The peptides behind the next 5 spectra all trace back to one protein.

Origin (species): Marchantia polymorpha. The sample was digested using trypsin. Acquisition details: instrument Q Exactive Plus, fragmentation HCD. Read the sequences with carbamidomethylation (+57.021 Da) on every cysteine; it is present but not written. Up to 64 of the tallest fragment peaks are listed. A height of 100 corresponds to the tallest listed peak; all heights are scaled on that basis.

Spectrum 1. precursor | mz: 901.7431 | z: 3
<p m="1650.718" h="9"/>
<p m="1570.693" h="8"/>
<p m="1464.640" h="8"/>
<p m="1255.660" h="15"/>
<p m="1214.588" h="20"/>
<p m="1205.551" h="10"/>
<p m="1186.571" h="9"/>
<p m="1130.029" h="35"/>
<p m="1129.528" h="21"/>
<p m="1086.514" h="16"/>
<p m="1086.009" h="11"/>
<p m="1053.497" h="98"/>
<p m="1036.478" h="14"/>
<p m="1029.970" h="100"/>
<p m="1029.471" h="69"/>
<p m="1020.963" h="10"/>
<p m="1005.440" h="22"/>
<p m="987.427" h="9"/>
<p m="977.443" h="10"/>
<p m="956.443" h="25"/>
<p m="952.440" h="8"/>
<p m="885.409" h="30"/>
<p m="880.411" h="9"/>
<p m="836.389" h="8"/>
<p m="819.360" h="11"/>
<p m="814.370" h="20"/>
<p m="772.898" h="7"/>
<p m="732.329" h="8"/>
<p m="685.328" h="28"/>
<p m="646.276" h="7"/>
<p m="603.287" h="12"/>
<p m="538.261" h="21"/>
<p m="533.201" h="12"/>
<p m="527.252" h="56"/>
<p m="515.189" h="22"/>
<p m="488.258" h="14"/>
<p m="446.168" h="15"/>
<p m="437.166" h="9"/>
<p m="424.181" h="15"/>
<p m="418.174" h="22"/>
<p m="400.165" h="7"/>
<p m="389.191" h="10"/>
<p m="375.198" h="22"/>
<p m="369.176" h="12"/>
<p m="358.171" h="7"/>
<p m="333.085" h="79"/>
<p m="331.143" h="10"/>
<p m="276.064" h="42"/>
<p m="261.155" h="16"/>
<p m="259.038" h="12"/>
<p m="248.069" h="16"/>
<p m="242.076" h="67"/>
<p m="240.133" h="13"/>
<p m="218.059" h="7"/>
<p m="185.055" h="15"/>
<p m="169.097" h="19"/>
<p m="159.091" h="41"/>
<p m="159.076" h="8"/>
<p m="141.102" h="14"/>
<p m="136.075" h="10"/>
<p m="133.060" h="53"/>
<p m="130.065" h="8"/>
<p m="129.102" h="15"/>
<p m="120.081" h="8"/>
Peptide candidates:
- DCGLSLPGPHVDESWPAAEFYNNK | 0.99
Assigned peaks:
ion	m/z
y_2+	261.155
y_3+	375.198
y_4+	538.261
y_5+	685.328
y_6+	814.370
y_7+	885.409
y_8+	956.443
y_9+	1053.497
y_9++	527.252
y_16++	952.440
y_18++	1029.471
y_19++	1086.009
y_20++	1129.528
y_22++	1214.588
b_2+	276.064
b_3+	333.085
b_4+	446.168
b_5+	533.201
b_14+	1464.640
b_15+	1650.718
y_1-H2O+	129.102
y_3-NH3+	358.171
y_9-NH3+	1036.478
y_18-NH3++	1020.963
b_5-H2O+	515.189
a_2+	248.069
a_4+	418.174
int PA-CO	141.102
int PA	169.097
int CG	218.059
int PAA	240.133
int CGL	331.143
int PAAE	369.176
int PGPH	389.191
int PGPHV	488.258
int PGPHVD	603.287
immonium F	120.081
immonium Y	136.075
immonium W	159.091
y_18++ isotope	1029.970
y_19++ isotope	1086.514
y_20++ isotope	1130.029

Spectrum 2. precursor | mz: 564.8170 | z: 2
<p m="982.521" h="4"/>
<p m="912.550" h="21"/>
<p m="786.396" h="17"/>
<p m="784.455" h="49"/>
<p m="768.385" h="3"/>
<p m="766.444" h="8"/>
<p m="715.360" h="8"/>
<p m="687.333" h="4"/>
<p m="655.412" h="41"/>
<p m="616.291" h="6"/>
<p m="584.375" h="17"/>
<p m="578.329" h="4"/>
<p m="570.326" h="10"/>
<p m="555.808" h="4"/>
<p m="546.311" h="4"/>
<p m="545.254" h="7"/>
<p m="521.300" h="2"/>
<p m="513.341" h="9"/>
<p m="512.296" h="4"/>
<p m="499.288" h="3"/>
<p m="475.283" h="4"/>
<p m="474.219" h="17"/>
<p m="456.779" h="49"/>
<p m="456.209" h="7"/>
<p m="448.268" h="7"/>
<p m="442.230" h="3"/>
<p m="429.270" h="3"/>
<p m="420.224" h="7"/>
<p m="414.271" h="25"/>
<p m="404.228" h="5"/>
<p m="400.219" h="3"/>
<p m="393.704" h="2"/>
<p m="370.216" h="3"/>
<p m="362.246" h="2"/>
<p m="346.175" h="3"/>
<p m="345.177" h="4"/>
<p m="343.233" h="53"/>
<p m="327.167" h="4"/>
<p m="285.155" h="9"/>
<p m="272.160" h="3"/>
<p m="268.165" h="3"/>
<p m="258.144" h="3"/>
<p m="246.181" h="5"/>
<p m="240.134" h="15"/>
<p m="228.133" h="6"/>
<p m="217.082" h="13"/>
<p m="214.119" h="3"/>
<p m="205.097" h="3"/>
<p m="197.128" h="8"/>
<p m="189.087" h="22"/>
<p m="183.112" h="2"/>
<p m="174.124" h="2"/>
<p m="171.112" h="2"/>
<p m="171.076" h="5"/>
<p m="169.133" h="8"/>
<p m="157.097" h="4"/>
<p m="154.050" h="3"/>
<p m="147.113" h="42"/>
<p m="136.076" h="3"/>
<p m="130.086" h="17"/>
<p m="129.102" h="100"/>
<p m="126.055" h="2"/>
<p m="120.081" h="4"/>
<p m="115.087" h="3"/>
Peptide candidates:
- SEKEAAVAPVK | 0.99
Assigned peaks:
ion	m/z
y_1+	147.113
y_2+	246.181
y_3+	343.233
y_4+	414.271
y_5+	513.341
y_6+	584.375
y_7+	655.412
y_8+	784.455
y_9+	912.550
y_9++	456.779
y_10++	521.300
b_2+	217.082
b_3+	345.177
b_4+	474.219
b_5+	545.254
b_6+	616.291
b_7+	715.360
b_8+	786.396
b_8++	393.704
b_9++	442.230
b_10+	982.521
y_1-H2O+	129.102
y_1-NH3+	130.086
y_8-H2O+	766.444
y_9-NH3++	448.268
y_10-H2O++	512.296
b_3-H2O+	327.167
b_4-H2O+	456.209
b_8-H2O+	768.385
a_2+	189.087
prec-H2O++	555.808
int PV-CO	169.133
int AV	171.112
int PV	197.128
int EK-H2O	240.134
int EK	258.144
int VAP	268.165
int KEAA	400.219

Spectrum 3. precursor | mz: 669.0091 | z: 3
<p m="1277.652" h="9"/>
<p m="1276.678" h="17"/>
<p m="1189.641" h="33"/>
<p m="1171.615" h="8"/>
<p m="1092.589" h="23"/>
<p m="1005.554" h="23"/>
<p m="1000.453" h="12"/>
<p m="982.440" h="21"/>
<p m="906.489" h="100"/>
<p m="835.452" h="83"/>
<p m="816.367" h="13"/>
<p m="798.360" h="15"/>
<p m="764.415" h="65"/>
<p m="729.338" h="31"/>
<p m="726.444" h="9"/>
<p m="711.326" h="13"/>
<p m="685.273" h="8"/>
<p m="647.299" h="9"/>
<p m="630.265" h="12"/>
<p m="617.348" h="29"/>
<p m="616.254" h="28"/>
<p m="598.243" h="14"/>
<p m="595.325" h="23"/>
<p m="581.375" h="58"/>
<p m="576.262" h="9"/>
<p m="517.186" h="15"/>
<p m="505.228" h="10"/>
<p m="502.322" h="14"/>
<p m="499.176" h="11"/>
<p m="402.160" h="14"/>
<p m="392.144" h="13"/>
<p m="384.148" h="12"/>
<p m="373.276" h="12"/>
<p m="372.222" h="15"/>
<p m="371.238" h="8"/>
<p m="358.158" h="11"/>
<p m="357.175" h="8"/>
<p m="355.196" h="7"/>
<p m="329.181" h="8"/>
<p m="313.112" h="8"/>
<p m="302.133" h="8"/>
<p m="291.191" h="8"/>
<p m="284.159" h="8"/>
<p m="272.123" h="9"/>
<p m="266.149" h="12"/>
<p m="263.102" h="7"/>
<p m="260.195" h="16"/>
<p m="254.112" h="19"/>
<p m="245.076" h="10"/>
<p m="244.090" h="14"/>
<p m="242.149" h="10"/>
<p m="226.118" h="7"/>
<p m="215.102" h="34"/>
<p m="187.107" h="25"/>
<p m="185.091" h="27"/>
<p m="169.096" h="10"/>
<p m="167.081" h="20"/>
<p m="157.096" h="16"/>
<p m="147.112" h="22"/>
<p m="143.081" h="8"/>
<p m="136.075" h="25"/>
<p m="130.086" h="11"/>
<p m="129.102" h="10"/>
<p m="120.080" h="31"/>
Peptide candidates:
- VDSADGAISPSVAAFDELLK | 0.99
Assigned peaks:
ion	m/z
y_1+	147.112
y_2+	260.195
y_3+	373.276
y_4+	502.322
y_5+	617.348
y_6+	764.415
y_7+	835.452
y_8+	906.489
y_9+	1005.554
y_10+	1092.589
y_11+	1189.641
y_11++	595.325
y_12+	1276.678
b_2+	215.102
b_3+	302.133
b_7+	616.254
b_8+	729.338
b_9+	816.367
b_11+	1000.453
y_1-H2O+	129.102
y_1-NH3+	130.086
b_7-H2O+	598.243
b_8-H2O+	711.326
b_9-H2O+	798.360
b_11-H2O+	982.440
a_2+	187.107
int AA	143.081
int SP-CO	157.096
int SP-H2O	167.081
int SP	185.091
int GAI	242.149
int ADG	244.090
int DE	245.076
int SPS-H2O	254.112
int FD	263.102
int PSV-H2O	266.149
int SPS	272.123
int PSV	284.159
int GAIS	329.181
int PSVA	355.196
int DGAI	357.175
int DEL	358.158
int FDE	392.144
int FDEL	505.228
immonium F	120.080

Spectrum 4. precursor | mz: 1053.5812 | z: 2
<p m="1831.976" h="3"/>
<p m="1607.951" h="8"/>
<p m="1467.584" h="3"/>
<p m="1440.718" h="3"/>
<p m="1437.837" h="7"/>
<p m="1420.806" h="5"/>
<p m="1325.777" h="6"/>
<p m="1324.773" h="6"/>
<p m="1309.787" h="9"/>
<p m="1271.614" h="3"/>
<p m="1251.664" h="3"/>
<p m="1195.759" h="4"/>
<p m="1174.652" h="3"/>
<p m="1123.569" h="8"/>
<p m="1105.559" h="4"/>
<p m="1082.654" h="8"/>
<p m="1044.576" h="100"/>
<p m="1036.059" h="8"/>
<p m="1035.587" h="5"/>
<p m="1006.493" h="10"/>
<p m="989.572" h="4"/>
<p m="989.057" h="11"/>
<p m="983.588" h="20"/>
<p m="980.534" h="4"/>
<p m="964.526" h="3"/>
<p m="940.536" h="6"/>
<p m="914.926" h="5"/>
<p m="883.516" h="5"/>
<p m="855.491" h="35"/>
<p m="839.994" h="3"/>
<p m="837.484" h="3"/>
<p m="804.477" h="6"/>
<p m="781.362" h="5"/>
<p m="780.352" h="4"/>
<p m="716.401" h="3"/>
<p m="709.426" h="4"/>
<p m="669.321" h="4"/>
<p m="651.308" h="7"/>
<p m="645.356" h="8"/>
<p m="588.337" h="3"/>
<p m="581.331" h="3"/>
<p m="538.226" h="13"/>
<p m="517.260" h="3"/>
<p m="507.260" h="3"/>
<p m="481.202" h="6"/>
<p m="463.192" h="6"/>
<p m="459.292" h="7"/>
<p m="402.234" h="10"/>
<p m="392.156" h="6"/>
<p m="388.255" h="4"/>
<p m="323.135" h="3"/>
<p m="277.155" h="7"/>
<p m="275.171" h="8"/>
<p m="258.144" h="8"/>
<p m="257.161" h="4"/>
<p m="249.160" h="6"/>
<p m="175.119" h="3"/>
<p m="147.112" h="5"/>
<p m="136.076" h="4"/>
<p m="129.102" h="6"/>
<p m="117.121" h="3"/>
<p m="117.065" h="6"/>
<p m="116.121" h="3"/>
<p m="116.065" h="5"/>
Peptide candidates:
- EPNSAGLQNLVKPLGEAIQK | 0.99
Assigned peaks:
ion	m/z
y_1+	147.112
y_2+	275.171
y_3+	388.255
y_4+	459.292
y_5+	588.337
y_6+	645.356
y_8+	855.491
y_9+	983.588
y_10+	1082.654
y_11+	1195.759
y_12+	1309.787
y_13+	1437.837
y_15+	1607.951
y_15++	804.477
y_16++	839.994
y_17++	883.516
y_18++	940.536
y_19++	989.057
b_7+	669.321
b_11+	1123.569
b_12+	1251.664
b_18+	1831.976
b_19++	980.534
y_1-H2O+	129.102
y_2-H2O+	257.161
y_2-NH3+	258.144
y_8-H2O+	837.484
y_13-NH3+	1420.806
b_3-H2O+	323.135
b_5-H2O+	481.202
b_6-H2O+	538.226
b_7-H2O+	651.308
b_8-NH3+	780.352
b_10-H2O+	1006.493
b_11-H2O+	1105.559
prec-H2O++	1044.576
int PLGEAI	581.331

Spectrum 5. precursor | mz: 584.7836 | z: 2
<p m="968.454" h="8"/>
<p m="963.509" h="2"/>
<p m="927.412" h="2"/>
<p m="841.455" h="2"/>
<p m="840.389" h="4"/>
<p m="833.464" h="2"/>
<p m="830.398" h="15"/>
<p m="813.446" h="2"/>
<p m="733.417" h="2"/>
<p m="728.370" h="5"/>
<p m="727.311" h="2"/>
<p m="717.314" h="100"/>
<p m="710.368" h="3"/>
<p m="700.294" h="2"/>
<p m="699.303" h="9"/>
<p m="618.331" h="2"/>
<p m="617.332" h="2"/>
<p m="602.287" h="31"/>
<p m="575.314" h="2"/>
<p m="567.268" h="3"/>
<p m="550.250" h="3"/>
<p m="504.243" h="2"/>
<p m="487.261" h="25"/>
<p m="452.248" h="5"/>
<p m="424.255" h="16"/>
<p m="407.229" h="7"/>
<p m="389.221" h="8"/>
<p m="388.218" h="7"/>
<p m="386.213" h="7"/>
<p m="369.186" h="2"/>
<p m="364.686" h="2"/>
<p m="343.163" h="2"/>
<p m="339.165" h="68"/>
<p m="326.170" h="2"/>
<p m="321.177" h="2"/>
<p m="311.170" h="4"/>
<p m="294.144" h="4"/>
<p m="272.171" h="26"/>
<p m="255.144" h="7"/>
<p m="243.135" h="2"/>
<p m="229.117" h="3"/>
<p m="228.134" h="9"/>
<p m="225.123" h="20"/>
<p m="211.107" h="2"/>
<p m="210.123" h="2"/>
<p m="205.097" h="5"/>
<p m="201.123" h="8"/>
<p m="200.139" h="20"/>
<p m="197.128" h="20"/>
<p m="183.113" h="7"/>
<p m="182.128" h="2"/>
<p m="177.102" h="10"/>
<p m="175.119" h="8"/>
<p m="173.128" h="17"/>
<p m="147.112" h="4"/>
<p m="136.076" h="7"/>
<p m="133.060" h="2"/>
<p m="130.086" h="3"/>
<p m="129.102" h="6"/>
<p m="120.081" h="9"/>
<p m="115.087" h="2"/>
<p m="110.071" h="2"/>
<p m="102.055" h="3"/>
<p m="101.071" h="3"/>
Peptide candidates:
- (-17.03)-QLNIDDTNPR | 0.99
Assigned peaks:
ion	m/z
y_1+	175.119
y_2+	272.171
y_3+	386.213
y_4+	487.261
y_5+	602.287
y_6+	717.314
y_7+	830.398
b_2+	225.123
b_3+	339.165
b_4+	452.248
y_2-NH3+	255.144
y_3-NH3+	369.186
y_6-H2O+	699.303
y_6-NH3+	700.294
y_8-NH3+	927.412
b_5-NH3+	550.250
a_2+	197.128
a_3+	311.170
a_4+	424.255
int LN-CO	200.139
int ID-CO	201.123
int LN	228.134
int ID	229.117
int NID	343.163
immonium Q	101.071

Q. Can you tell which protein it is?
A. C-CAP/cofactor C-like domain-containing protein (AXG93_613s1030, A0A176VNS2).

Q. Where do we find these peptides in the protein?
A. VDSADGAISPSVAAFDELLK (54-73), EPNSAGLQNLVKPLGEAIQK (116-135), DCGLSLPGPHVDESWPAAEFYNNK (170-193), SEKEAAVAPVK (345-355), QLNIDDTNPR (381-390).

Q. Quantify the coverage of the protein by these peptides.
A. They cover 85 of 520 residues (16%).